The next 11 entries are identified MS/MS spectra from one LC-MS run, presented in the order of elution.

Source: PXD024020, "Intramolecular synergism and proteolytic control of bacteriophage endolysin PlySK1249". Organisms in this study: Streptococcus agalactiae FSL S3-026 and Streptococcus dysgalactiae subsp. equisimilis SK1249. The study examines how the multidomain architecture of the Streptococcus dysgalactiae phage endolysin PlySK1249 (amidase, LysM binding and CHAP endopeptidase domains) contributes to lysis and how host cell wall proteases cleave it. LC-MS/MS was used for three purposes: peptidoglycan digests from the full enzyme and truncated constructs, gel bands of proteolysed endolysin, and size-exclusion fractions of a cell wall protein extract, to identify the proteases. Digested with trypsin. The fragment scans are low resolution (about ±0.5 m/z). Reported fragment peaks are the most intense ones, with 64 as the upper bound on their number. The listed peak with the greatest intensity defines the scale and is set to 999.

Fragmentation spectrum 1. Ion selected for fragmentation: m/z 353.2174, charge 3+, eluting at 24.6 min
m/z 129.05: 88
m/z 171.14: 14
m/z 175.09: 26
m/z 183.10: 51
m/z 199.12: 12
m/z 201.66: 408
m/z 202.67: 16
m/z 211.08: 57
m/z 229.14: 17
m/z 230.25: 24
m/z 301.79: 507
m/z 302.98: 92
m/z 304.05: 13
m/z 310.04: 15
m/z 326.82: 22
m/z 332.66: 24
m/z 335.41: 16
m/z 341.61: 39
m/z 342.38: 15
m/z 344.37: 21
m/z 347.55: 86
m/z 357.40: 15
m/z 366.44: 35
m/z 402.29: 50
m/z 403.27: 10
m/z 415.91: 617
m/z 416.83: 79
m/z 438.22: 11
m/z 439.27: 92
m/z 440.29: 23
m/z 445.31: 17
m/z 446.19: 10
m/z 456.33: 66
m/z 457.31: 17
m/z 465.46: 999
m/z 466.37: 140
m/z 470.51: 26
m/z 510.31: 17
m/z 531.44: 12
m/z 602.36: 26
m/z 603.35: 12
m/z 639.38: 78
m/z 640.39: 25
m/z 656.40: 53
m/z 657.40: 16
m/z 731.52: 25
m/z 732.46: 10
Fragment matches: 175.09 y1 +R; 402.29 y3 +VK; 602.36 y5 +AE; 301.79 y5^2; 731.52 y6 +E; 366.44 y6^2; 415.91 y7^2 +V; 465.46 y8^2 +V; 456.33 b4; 656.40 b6 +AE; 211.08 b2-NH3; 439.27 b4-NH3; 639.38 b6-NH3; 201.66 y5^3 or y3^2; 347.55 parent-H2O^3; 403.27 y3 M+1; 440.29 b4-NH3 M+1; 457.31 b4 M+1; 603.35 y5 M+1; 640.39 b6-NH3 M+1; 657.40 b6 M+1; 732.46 y6 M+1
Hits:
#1 KVVEAEVKR [0.99]

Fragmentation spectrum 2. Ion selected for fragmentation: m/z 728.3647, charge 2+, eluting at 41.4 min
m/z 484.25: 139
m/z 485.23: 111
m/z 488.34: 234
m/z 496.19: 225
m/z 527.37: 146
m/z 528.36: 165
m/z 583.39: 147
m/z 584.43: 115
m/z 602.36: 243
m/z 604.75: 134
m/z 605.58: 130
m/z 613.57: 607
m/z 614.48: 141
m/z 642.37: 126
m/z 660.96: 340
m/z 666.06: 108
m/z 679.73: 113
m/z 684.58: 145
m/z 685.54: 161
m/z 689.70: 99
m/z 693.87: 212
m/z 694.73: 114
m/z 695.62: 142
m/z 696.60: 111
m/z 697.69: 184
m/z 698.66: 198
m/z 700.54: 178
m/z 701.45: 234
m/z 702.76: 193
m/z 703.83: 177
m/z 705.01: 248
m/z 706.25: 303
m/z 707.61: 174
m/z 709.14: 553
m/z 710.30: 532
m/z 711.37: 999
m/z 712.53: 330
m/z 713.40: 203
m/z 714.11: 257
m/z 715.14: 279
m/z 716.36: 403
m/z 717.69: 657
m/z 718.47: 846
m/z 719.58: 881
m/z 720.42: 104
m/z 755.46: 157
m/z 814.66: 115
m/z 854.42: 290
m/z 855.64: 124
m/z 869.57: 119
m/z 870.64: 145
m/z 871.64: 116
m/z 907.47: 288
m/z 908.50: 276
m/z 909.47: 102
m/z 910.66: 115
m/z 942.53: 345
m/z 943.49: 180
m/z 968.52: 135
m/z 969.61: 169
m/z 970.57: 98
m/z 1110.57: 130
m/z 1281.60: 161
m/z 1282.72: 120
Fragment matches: 488.34 y4; 602.36 y5 +N; 701.45 y6 +V; 942.53 y8 +QI; 613.57 y11^2 +PSV; 642.37 b6; 755.46 b7 +I; 854.42 b8 +V; 968.52 b9 +N; 1281.60 b12 +NAQ; 496.19 b5-H2O; 719.58 parent-H2O^2; 943.49 y8 M+1; 1282.72 b12 M+1
Hits:
#1 DDPSVQIVNNAQR [0.99]

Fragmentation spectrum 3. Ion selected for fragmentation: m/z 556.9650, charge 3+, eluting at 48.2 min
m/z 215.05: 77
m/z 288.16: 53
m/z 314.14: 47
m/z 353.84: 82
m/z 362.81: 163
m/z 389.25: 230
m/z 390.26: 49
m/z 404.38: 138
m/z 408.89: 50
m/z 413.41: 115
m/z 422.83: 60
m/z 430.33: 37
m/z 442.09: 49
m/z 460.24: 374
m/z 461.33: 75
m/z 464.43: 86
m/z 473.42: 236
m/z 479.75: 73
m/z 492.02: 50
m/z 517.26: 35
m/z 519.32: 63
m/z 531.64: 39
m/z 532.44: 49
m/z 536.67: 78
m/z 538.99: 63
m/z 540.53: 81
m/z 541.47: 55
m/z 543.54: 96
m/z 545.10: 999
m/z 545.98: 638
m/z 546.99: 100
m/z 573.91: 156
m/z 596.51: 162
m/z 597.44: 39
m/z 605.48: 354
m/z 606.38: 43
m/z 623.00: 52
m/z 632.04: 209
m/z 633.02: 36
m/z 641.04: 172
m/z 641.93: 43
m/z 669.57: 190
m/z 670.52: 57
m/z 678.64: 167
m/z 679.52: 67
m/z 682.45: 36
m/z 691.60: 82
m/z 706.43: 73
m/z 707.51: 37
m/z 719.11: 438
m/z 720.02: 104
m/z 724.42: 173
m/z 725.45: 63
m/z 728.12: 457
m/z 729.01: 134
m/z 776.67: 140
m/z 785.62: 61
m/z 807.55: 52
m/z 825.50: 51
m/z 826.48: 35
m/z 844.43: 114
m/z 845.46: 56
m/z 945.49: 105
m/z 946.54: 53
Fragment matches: 288.16 y2 +LR; 389.25 y3 +T; 460.24 y4 +A; 724.42 y6 +YT; 362.81 y6^2; 825.50 y7 +T; 413.41 y7^2; 678.64 y12^2; 728.12 y13^2 +V; 785.62 y14^2 +D; 215.05 b2 +VD; 314.14 b3 +V; 844.43 b8; 422.83 b8^2; 945.49 b9 +T; 473.42 b9^2; 605.48 b11^2 +YT; 641.04 b12^2 +A; 691.60 b13^2 +T; 706.43 y6-H2O; 404.38 y7-H2O^2; 669.57 y12-H2O^2; 719.11 y13-H2O^2; 464.43 b9-H2O^2; 596.51 b11-H2O^2; 632.04 b12-H2O^2; 390.26 y3 M+1; 461.33 y4 M+1; 707.51 y6-H2O M+1; 725.45 y6 M+1; 845.46 b8 M+1; 946.54 b9 M+1
Hits:
#1 VDVSKDSLTYTATLR [0.99]

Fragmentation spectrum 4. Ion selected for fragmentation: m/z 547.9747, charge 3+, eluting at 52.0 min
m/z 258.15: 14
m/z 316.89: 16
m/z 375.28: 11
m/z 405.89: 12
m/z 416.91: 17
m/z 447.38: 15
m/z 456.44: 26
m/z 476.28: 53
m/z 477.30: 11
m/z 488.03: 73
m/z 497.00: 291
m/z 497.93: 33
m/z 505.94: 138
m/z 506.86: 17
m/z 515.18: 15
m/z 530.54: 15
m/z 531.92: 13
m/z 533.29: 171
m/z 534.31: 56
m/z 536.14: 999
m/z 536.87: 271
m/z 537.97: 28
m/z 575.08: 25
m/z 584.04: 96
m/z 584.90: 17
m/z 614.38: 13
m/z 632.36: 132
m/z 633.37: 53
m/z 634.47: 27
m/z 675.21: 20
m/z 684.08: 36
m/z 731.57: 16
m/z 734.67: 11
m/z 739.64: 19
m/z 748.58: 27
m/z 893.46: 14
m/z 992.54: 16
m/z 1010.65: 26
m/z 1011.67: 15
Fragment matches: 476.28 y4; 533.29 y5 +G; 632.36 y6 +V; 456.44 b10^2; 1010.65 b11 +V; 505.94 b11^2; 584.04 b13^2 +VG; 748.58 b16^2 +TVE; 536.14 y11-H2O^2; 497.00 b11-H2O^2; 575.08 b13-H2O^2; 477.30 y4 M+1; 534.31 y5 M+1; 633.37 y6 M+1; 1011.67 b11 M+1
Hits:
#1 VGTPVVEGATVVGTVEK [0.99]

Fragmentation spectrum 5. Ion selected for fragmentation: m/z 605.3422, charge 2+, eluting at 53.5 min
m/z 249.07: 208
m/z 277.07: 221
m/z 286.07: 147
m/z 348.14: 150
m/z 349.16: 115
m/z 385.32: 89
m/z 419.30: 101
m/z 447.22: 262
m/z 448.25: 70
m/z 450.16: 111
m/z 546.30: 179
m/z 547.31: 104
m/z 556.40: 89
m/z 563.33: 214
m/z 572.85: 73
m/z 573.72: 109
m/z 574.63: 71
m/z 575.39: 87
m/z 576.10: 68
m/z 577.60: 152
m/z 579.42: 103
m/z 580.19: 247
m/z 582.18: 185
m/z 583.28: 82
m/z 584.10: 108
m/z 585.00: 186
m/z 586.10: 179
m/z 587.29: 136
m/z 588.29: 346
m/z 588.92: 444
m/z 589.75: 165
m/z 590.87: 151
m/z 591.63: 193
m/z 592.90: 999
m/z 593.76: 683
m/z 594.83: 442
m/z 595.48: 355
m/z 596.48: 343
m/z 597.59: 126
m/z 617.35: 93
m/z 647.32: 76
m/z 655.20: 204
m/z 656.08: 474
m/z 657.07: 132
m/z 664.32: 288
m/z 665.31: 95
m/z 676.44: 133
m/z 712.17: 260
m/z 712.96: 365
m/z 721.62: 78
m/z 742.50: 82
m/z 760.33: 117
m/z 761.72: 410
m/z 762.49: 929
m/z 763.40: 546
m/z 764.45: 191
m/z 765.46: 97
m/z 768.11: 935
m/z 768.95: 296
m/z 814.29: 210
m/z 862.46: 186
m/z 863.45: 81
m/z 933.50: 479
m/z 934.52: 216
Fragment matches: 349.16 y3 +DSK; 450.16 y4 +T; 563.33 y5 +I; 664.32 y6 +T; 763.40 y7 +V; 862.46 y8 +V; 933.50 y9 +A; 277.07 b2 +LY; 348.14 b3 +A; 447.22 b4 +V; 546.30 b5 +V; 742.50 b7-H2O; 249.07 a2; 419.30 a4; 448.25 b4 M+1; 665.31 y6 M+1; 764.45 y7 M+1; 863.45 y8 M+1; 934.52 y9 M+1
Hits:
#1 LYAVVTITDSK [0.99]

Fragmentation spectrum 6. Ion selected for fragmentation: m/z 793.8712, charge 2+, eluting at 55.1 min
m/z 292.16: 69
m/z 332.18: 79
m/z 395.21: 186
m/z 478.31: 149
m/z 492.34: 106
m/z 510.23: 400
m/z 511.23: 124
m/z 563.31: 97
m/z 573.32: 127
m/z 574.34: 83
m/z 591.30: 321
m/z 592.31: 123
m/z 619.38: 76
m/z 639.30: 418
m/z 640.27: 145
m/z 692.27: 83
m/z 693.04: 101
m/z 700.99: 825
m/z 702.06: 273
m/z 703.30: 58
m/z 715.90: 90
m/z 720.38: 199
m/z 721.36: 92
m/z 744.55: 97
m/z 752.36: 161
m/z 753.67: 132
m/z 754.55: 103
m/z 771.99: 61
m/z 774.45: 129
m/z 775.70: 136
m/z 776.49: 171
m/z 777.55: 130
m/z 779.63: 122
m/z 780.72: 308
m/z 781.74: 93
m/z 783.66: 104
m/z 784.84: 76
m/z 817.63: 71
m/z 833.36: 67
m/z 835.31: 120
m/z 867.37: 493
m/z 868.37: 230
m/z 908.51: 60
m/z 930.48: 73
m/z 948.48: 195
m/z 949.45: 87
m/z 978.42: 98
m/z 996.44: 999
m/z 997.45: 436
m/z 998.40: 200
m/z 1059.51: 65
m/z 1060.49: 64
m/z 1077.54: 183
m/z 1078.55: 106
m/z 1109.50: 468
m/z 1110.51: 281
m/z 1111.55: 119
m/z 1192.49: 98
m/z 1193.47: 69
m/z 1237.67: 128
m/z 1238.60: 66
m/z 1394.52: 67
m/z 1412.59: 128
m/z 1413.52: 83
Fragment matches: 395.21 y3 +GYR; 510.23 y4 +D; 639.30 y5 +E; 752.36 y6 +L; 867.37 y7 +D; 996.44 y8 +E; 1109.50 y9 +I; 1237.67 y10 +Q; 619.38 y10^2; 700.99 y11^2 +Y; 744.55 y12^2 +S; 478.31 b4; 591.30 b5 +I; 720.38 b6 +E; 835.31 b7 +D; 948.48 b8 +L; 1077.54 b9 +E; 1192.49 b10 +D; 1412.59 b12 +GY; 978.42 y8-H2O; 332.18 b3-H2O; 573.32 b5-H2O; 930.48 b8-H2O; 1059.51 b9-H2O; 1394.52 b12-H2O; 563.31 a5; 511.23 y4 M+1; 592.31 b5 M+1; 640.27 y5 M+1; 721.36 b6 M+1; 868.37 y7 M+1; 949.45 b8 M+1; 997.45 y8 M+1; 1078.55 b9 M+1; 1110.51 y9 M+1; 1193.47 b10 M+1; 1238.60 y10 M+1; 1413.52 b12 M+1
Hits:
#1 VSYQIEDLEDGYR [0.99]

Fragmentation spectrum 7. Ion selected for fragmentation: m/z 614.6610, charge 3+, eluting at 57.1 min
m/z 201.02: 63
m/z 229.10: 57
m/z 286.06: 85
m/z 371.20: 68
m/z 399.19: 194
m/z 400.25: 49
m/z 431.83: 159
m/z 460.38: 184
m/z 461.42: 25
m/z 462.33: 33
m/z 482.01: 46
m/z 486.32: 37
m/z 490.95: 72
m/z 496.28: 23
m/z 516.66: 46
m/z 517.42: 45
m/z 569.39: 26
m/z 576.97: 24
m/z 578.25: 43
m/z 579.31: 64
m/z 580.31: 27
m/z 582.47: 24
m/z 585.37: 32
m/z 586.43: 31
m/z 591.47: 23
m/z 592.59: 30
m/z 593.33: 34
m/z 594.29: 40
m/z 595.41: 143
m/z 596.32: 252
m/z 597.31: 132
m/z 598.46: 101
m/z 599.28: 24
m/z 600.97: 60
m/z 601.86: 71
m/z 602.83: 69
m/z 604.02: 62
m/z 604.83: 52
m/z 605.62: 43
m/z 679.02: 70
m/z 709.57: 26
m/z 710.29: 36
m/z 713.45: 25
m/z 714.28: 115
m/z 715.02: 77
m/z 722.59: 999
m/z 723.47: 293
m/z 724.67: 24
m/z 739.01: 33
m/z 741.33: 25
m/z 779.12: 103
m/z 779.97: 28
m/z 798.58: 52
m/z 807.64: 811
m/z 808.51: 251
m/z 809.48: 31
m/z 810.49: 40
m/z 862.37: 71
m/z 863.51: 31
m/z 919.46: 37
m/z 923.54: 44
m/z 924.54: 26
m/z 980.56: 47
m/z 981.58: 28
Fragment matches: 593.33 y5; 862.37 y8 +PDG; 431.83 y8^2; 919.46 y9 +G; 460.38 y9^2; 679.02 y13^2; 722.59 y14^2 +S; 779.12 y15^2 +I; 807.64 y16^2 +G; 229.10 b2 +DL; 286.06 b3 +G; 399.19 b4 +I; 486.32 b5 +S; 810.49 b8 +KPV; 923.54 b9 +L; 462.33 b9^2; 980.56 b10 +G; 490.95 b10^2; 596.32 b6-H2O; 400.25 b4 M+1; 597.31 b6-H2O M+1; 863.51 y8 M+1; 924.54 b9 M+1; 981.58 b10 M+1
Hits:
#1 DLGISKPVLGPDGFDSPK [0.99]

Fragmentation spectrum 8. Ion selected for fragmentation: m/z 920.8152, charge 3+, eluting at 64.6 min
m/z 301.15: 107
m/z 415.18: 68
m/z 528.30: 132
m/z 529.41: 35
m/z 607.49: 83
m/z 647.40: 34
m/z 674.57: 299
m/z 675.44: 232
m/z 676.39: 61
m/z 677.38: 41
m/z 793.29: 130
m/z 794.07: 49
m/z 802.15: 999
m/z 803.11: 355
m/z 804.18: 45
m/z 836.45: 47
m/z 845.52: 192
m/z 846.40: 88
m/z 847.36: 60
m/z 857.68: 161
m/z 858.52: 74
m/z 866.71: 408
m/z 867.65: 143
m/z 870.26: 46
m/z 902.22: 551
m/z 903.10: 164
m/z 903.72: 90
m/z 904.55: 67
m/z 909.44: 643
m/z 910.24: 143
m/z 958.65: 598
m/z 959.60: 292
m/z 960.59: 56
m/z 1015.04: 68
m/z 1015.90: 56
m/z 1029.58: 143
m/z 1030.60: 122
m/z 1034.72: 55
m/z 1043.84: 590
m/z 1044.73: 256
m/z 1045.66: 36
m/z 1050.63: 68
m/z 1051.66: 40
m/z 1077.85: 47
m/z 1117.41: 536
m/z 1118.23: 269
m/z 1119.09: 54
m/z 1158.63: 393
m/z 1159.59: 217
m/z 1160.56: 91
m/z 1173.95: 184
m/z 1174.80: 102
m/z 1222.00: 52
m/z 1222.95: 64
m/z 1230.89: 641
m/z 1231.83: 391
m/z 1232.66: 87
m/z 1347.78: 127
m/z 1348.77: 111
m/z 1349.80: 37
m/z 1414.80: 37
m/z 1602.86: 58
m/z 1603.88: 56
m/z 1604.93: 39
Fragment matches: 607.49 y6; 836.45 y8 +ND; 1050.63 y10 +TL; 1347.78 y13 +PSI; 674.57 y13^2; 1602.86 y16 +PGT; 802.15 y16^2; 866.71 y17^2 +E; 902.22 y18^2 +A; 1015.04 y20^2 +LL; 1043.84 y21^2 +G; 1117.41 y22^2 +F; 1173.95 y23^2 +L; 1230.89 y24^2 +N; 301.15 b2 +YH; 415.18 b3 +N; 528.30 b4 +L; 845.52 b7 +FGL; 1029.58 b9 +LA; 1158.63 b10 +E; 1077.85 b20^2; 857.68 y17-H2O^2; 1034.72 y21-H2O^2; 647.40 a5; 958.65 y19^2 or b8; 529.41 b4 M+1; 846.40 b7 M+1; 1051.66 y10 M+1; 1159.59 b10 M+1; 1348.77 y13 M+1; 1603.88 y16 M+1
Hits:
#1 YHNLFGLLAEPGTPSITLNDSSTGKK [0.99]

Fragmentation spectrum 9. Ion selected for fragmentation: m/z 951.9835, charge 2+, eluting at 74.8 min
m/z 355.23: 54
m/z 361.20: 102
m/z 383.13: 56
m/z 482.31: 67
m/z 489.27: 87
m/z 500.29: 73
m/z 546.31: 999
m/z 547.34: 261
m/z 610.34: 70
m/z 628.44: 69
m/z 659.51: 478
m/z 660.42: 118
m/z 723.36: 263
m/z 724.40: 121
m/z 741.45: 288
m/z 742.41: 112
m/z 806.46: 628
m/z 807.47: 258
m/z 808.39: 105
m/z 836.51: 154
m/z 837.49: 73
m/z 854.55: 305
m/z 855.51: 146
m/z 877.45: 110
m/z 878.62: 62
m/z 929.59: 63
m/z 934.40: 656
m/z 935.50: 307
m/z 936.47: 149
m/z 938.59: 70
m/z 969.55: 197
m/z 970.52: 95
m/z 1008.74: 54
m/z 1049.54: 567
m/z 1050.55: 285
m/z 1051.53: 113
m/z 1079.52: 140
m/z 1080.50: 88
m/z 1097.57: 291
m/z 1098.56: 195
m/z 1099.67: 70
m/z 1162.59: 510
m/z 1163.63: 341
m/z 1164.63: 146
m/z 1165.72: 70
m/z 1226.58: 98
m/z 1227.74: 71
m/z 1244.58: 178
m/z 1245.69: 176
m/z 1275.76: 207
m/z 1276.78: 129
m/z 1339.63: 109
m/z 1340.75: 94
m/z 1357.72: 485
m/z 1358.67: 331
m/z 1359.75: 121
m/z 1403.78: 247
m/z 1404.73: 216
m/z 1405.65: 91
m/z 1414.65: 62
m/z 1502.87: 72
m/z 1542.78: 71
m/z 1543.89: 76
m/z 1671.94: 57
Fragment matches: 361.20 y3 +EGR; 489.27 y4 +Q; 546.31 y5 +G; 659.51 y6 +I; 806.46 y7 +F; 877.45 y8 +A; 934.40 y9 +G; 1049.54 y10 +D; 1162.59 y11 +I; 1275.76 y12 +I; 1403.78 y13 +Q; 1502.87 y14 +V; 500.29 b5; 628.44 b6 +Q; 741.45 b7 +I; 854.55 b8 +I; 969.55 b9 +D; 1097.57 b11 +GA; 1244.58 b12 +F; 1357.72 b13 +I; 1414.65 b14 +G; 1542.78 b15 +Q; 1671.94 b16 +E; 383.13 b4-H2O; 482.31 b5-H2O; 610.34 b6-H2O; 723.36 b7-H2O; 836.51 b8-H2O; 1079.52 b11-H2O; 1226.58 b12-H2O; 547.34 y5 M+1; 660.42 y6 M+1; 742.41 b7 M+1; 807.47 y7 M+1; 855.51 b8 M+1; 878.62 y8 M+1; 935.50 y9 M+1; 970.52 b9 M+1; 1050.55 y10 M+1; 1080.50 b11-H2O M+1; 1098.56 b11 M+1; 1163.63 y11 M+1; 1245.69 b12 M+1; 1276.78 y12 M+1; 1358.67 b13 M+1; 1404.73 y13 M+1; 1543.89 b15 M+1
Hits:
#1 EGDVVQIIDGAFIGQEGR [0.99]

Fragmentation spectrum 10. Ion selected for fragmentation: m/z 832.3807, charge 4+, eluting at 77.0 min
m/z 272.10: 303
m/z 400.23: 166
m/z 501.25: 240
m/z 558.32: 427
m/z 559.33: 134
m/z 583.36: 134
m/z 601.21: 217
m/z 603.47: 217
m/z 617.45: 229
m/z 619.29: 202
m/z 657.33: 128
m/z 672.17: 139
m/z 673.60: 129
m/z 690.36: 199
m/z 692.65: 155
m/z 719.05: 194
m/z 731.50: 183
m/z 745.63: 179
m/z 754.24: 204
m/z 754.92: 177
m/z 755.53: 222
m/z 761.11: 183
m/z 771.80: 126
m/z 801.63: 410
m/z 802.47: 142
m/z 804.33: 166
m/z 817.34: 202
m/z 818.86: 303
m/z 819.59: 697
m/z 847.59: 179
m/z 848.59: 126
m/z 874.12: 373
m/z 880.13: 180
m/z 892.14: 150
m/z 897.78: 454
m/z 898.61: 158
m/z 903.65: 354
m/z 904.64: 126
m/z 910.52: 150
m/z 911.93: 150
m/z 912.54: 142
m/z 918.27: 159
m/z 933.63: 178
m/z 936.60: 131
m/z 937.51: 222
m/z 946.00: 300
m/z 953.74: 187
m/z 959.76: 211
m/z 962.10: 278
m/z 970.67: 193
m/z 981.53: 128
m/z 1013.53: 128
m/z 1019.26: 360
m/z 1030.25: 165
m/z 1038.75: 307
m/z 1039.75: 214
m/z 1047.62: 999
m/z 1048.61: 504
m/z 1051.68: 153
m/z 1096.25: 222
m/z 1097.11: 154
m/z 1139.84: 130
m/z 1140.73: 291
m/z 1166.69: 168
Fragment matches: 272.10 y2 +PR; 400.23 y3 +Q; 501.25 y4 +T; 558.32 y5 +G; 657.33 y6 +V; 719.05 y15^2; 754.24 y16^2 +A; 847.59 y17^2 +W; 933.63 y19^2 +GD; 962.10 y20^2 +G; 1019.26 y21^2 +N; 1047.62 y22^2 +G; 1140.73 y23^2 +W; 619.29 b5; 690.36 b6 +A; 910.52 b16^2; 946.00 b17^2 +A; 981.53 b18^2 +A; 1096.25 b21^2 +SAA; 601.21 b5-H2O; 559.33 y5 M+1
Hits:
#1 EMATWAGNWWGNGGDWAASAASAGYTVGTQPR [0.90]

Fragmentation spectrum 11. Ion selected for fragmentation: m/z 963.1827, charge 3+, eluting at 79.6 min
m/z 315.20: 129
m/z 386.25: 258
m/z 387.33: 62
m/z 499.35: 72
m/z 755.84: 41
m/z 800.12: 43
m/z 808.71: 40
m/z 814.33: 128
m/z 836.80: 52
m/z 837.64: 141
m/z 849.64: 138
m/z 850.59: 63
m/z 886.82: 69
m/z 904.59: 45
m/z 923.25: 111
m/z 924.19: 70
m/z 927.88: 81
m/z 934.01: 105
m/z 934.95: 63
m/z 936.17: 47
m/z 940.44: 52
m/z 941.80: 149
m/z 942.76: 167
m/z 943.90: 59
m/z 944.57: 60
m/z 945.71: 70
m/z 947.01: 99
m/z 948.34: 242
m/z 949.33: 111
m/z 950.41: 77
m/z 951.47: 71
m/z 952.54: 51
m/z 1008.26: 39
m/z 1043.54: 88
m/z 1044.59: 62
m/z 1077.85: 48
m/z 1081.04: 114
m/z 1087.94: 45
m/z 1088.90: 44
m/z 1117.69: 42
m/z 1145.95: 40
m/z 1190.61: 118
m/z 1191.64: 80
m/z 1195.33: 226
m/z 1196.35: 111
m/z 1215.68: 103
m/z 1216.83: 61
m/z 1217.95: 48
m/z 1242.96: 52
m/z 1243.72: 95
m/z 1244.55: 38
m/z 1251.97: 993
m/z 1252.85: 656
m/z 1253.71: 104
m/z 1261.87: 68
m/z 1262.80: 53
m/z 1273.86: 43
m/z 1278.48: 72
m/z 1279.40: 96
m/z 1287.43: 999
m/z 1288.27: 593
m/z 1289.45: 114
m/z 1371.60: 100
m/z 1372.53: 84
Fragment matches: 315.20 y3 +PAK; 386.25 y4 +A; 499.35 y5 +I; 1043.54 y10; 1190.61 y11 +F; 808.71 y16^2; 886.82 y18^2 +VG; 1081.04 y21^2 +ELF; 1215.68 b11; 814.33 b16^2; 849.64 b17^2 +A; 923.25 b18^2 +F; 1195.33 b23^2; 1251.97 b24^2 +I; 1287.43 b25^2 +A; 1243.72 y12-H2O; 1371.60 b27^2 or y26-H2O^2; 387.33 y4 M+1; 1044.59 y10 M+1; 1191.64 y11 M+1; 1216.83 b11 M+1; 1244.55 y12-H2O M+1
Hits:
#1 AGLEDLKELFVGPSAVAFSNEDVIAPAK [0.90]